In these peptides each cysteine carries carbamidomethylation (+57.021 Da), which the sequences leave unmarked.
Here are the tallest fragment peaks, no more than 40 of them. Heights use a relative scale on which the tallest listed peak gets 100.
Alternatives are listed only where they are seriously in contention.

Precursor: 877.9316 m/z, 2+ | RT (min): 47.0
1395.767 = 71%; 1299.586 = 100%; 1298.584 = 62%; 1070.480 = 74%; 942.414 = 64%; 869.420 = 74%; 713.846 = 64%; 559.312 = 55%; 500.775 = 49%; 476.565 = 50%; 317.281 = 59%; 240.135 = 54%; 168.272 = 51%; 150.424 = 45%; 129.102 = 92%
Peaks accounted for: 869.420 -> y7 | 1070.480 -> y9 +NS | 129.102 -> y1-H2O
Call: KLQM[+15.9949]APNSYTAQCVK, probability 0.60
Neutral mass: 1753.849 Da

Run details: Species in the dataset: Homo sapiens and Mus musculus. For digestion, trypsin was used. Data were collected on Q Exactive.